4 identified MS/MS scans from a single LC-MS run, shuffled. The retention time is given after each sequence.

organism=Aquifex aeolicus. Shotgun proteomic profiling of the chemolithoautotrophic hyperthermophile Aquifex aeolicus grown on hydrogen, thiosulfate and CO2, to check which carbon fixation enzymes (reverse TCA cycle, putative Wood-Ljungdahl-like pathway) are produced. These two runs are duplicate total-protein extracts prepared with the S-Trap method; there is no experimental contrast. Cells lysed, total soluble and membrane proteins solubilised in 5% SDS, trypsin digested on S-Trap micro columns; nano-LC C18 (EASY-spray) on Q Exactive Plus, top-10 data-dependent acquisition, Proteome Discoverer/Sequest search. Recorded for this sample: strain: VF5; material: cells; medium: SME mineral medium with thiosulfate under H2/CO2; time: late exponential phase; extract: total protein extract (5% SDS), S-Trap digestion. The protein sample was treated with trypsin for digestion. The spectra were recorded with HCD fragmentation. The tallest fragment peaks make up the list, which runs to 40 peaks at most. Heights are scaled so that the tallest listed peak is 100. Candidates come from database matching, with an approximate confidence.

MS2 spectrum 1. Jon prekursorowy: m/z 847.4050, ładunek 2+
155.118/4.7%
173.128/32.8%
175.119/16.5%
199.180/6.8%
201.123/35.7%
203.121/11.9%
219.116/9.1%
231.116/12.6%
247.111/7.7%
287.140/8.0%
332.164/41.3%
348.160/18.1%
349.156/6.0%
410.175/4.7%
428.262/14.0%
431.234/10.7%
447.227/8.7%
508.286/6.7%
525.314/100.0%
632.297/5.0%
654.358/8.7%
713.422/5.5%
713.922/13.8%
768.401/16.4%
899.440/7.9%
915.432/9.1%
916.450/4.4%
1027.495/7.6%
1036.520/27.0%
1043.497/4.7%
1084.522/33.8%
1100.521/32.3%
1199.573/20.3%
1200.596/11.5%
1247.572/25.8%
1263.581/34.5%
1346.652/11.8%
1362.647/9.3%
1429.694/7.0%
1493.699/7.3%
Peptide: TVMVYGQM[Oxidation]NEPPGVR, probability 95%
Peak assignments: 525.314 is y5; 332.164 is b3; 201.123 is b2; 1263.581 is y11; 173.128 is a2; 1100.521 is y10; 1036.520 is y10-CH4SO; 175.119 is y1; 768.401 is y7; 428.262 is y4; 231.116 is int VM; 203.121 is int VM-CO; 431.234 is b4; 1362.647 is y12; 915.432 is y8; 654.358 is y6; 1493.699 is y13; 1429.694 is y13-CH4SO; 508.286 is y5-NH3; 632.297 is y11++; 1043.497 is y9
Eluted at 90.5 min

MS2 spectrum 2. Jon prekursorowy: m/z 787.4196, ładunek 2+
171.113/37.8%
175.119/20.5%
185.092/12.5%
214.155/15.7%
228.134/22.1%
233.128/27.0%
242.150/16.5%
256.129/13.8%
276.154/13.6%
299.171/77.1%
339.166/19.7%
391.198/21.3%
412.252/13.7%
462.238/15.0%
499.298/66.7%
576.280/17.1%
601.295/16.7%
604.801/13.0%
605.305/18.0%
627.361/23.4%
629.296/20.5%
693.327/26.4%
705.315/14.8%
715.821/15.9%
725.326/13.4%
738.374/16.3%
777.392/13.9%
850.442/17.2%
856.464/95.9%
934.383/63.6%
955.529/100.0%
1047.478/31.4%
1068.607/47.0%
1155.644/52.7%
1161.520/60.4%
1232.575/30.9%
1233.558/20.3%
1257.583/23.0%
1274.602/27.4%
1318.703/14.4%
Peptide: TGPYSLVTQQPLGGR, probability 99%
Peak assignments: 955.529 is y9; 856.464 is y8; 499.298 is y5; 1155.644 is y11; 1068.607 is y10; 627.361 is y6; 228.134 is a3; 175.119 is y1; 601.295 is b6-H2O; 1318.703 is y12; 256.129 is b3
Eluted at 102.7 min

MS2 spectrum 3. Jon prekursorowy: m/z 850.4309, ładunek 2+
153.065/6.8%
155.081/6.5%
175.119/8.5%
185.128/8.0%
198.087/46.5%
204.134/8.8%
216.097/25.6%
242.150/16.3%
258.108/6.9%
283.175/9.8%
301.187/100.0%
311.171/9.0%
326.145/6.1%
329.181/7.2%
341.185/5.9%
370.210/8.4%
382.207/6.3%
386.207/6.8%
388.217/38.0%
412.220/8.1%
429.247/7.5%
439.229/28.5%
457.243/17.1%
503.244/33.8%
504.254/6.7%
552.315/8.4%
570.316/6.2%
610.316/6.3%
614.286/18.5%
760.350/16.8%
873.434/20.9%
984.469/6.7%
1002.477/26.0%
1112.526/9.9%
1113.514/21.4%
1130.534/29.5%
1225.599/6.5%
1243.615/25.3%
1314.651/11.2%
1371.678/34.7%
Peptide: GSALGALQELEQN[Deamidated]SPGK, probability 99%
Peak assignments: 301.187 is y3; 198.087 is b3-H2O; 388.217 is y4; 1371.678 is y13; 503.244 is y5; 1130.534 is y10; 439.229 is b6-H2O; 1002.477 is y9; 216.097 is b3; 1243.615 is y11; 1113.514 is y10-NH3; 873.434 is y8; 614.286 is y6-NH3; 457.243 is b6; 760.350 is y7; 242.150 is int LQ; 1314.651 is y12; 1112.526 is y10-H2O; 283.175 is y3-H2O; 311.171 is b4-H2O; 204.134 is y2; 370.210 is y4-H2O; 552.315 is b7-H2O; 185.128 is int AL; 429.247 is a6; 329.181 is b4; 258.108 is int QE; 386.207 is b5; 984.469 is y9-H2O; 155.081 is int PG; 1225.599 is y11-H2O; 570.316 is b7
Eluted at 119.6 min

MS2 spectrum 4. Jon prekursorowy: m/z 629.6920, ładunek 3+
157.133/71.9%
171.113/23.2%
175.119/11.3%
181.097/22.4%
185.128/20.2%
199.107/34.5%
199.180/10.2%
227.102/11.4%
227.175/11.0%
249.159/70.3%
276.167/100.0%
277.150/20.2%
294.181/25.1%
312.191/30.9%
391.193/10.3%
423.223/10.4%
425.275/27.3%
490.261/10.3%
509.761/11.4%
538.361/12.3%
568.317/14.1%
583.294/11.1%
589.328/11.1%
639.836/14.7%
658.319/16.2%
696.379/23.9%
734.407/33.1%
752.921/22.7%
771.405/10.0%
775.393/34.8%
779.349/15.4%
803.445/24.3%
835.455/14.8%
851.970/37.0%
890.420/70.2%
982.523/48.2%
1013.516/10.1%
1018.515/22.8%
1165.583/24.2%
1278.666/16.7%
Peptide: AIPTIILFKN[Deamidated]GEVVDTR, probability 99%
Peak assignments: 276.167 is y2; 157.133 is a2; 890.420 is y8; 851.970 is y15++; 775.393 is y7; 199.107 is int PT; 312.191 is int IPT; 425.275 is int IPTI; 294.181 is int IPT-H2O; 803.445 is y14++; 1165.583 is y10; 696.379 is y12++; 171.113 is int PT-CO; 1018.515 is y9; 752.921 is y13++; 181.097 is int PT-H2O; 185.128 is b2; 1278.666 is y11; 639.836 is y11++; 568.317 is y15+++; 538.361 is int PTIIL; 509.761 is y9++; 175.119 is y1; 583.294 is y10++; 589.328 is y5; 227.175 is int II; 391.193 is y3; 490.261 is y4; 199.180 is int II-CO
Eluted at 130.0 min